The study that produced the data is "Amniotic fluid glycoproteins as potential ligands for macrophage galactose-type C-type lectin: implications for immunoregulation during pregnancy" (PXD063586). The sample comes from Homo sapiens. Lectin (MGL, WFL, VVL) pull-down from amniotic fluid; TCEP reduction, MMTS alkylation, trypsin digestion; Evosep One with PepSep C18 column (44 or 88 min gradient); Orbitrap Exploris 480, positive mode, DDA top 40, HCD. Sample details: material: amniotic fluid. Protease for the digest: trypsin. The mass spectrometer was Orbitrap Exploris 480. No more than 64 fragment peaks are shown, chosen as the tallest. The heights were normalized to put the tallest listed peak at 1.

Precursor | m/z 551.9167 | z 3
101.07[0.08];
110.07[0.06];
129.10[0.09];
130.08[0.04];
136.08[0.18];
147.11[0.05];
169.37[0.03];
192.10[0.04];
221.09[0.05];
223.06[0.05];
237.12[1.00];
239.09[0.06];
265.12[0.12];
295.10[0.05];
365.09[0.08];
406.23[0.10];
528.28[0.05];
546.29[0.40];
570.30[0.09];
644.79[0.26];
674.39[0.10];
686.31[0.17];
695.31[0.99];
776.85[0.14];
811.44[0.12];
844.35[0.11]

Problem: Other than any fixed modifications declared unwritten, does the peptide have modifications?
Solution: Affirmative: methylthio (MMTS) blocking on C4.

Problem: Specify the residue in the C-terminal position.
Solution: Lysine [K].

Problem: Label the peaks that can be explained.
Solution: 147.11 [y1] | 546.29 [y5] | 674.39 [y6] | 811.44 [y7] | 406.23 [y7^2] | 570.30 [y10^2] | 644.79 [y11^2] | 695.31 [y12^2] | 776.85 [y13^2] | 265.12 [b2] | 129.10 [y1-H2O] | 528.28 [y5-H2O] | 686.31 [y12-H2O^2] | 237.12 [a2] | 365.09 [int TC(+45.99)N] | 110.07 [H immonium] | 136.08 [Y immonium]

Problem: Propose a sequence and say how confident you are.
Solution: TYTC(+45.99)NVDHKPSNTK (0.99)

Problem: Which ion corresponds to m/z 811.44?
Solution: It is y7 at m/z 811.44: the last 7 residues (HKPSNTK), charge 1+.